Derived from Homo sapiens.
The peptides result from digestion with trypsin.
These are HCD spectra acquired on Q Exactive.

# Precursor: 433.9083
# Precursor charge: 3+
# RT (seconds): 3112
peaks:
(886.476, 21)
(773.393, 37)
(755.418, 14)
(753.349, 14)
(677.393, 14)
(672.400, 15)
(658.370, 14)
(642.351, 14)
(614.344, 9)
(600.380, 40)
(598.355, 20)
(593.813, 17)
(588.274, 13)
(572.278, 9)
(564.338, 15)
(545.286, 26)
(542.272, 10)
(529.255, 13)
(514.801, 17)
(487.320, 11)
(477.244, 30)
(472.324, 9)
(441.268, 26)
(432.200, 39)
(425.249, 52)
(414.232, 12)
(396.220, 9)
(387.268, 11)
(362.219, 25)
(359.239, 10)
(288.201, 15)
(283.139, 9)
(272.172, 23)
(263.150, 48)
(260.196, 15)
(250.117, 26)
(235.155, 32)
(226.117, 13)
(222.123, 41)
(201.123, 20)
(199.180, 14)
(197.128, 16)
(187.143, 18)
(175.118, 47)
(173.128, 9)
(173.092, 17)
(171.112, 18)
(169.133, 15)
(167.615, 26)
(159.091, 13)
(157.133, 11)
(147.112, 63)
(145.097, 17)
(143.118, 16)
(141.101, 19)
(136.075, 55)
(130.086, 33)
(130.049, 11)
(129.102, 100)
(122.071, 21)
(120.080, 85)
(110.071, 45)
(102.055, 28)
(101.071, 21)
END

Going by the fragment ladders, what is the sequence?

Precursor: m/z 433.9083; charge: 3+; neutral mass: 1298.703 Da.

y ladder from the C-terminus, baseline water + proton = 19.018:
y1 175.118: +156.100 = R
y2 272.172: +97.054 = P
y3 432.200: +160.028 = C(+57.02)
y4 545.286: +113.086 = L/I
y5 658.370: +113.084 = L/I
y6 773.393: +115.023 = D
y7 886.476: +113.083 = L/I
Spacing between the final y ion and MH+: 413.23 = a gap of unknown composition

b ions, from the N-terminus, starting at a proton (1.007):
b2 171.112: +170.105 = a gap consistent with A + V, or G + L/I
b4 414.232: +243.120 = a gap consistent with D + K, or G + W, or R + S
b6 642.351: +228.119 = a gap consistent with D + L/I, or E + V
b7 755.418: +113.067 = L/I

Sequence with mass gaps: <170.105><243.120>LDLLC(cam)PR. Read L as L or I.

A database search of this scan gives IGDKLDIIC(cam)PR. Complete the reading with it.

The gap of 170.105 is IG, calculated 170.106.
The gap of 243.120 is DK, calculated 243.122.
Calculated mass 1298.702 Da; observed 1298.703 Da.

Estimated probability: 99%
Peak assignments: 143.118 a(2) | 171.112 b(2) | 175.118 y(1) | 272.172 y(2) | 396.220 b(4)-H2O | 414.232 b(4) | 432.200 y(3) | 545.286 y(4) | 593.813 y(10)^2 | 614.344 a(6) | 642.351 b(6) | 658.370 y(5) | 755.418 b(7) | 773.393 y(6) | 886.476 y(7)